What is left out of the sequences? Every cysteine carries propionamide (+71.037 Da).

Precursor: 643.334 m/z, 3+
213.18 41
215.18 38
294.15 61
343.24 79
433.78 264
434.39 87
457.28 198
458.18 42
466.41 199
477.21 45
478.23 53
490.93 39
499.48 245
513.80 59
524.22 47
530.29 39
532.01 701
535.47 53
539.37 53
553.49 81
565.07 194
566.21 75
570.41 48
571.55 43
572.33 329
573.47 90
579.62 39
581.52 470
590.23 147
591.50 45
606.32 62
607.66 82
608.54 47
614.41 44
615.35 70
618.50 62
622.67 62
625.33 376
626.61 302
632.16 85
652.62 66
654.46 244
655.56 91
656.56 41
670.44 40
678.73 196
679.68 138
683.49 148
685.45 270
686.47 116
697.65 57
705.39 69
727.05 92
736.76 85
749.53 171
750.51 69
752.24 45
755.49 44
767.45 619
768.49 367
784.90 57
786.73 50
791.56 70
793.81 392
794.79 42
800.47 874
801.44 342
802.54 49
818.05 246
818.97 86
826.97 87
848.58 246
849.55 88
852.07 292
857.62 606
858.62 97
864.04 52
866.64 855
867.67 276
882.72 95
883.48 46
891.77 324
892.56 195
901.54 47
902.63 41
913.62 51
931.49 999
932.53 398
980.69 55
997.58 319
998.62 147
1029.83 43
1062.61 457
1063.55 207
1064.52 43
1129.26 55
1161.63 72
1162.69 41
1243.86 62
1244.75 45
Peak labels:
294.15: y(2) +FK
457.28: y(3) +Y
572.33: y(4) +D
685.45: y(5) +L
800.47: y(6) +D
931.49: y(7) +M
466.41: y(7)++
1062.61: y(8) +M
532.01: y(8)++
1161.63: y(9) +V
581.52: y(9)++
793.81: y(13)++
857.62: y(14)++ +Q
215.18: b(2) +TL
343.24: b(3) +Q
553.49: b(5) +PL
654.46: b(6) +T
767.45: b(7) +I
866.64: b(8) +V
433.78: b(8)++
997.58: b(9) +M
499.48: b(9)++
565.07: b(10)++ +M
818.05: b(14)++
891.77: b(15)++ +F
535.47: b(5)-H2O
749.53: b(7)-H2O
882.72: b(15)-H2O++
848.58: b(8)-H2O or y(14)-H2O++
458.18: y(3) 13C
573.47: y(4) 13C
655.56: b(6) 13C
686.47: y(5) 13C
768.49: b(7) 13C
801.44: y(6) 13C
867.67: b(8) 13C
932.53: y(7) 13C
998.62: b(9) 13C
1063.55: y(8) 13C
1162.69: y(9) 13C
Putative peptide: TLQPLTIVMMDLDYFK
Reliability: confident
Calculated monoisotopic mass: 1926.9835 Da; Backbone bonds with an ion: 13 of 15; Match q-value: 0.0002; Neutral mass: 1926.980 Da; Residues whose order the peaks leave open: T1-L2, P4-L5

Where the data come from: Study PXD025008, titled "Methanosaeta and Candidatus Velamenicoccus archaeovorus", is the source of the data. Recorded for this sample: run type: fraction series; organism: Methanosaeta and Candidatus Velamenicoccus archaeovorus (enrichment culture); material: cells; medium: methanogenic medium with limonene as carbon source; extract: 10 000 S pellet (10kS cells); fraction: gel slice 02. The sample was digested using trypsin. MS2 spectra: CID, acquired on LTQ Orbitrap Velos. Low-resolution MS/MS; allow 0.5 m/z on fragment masses.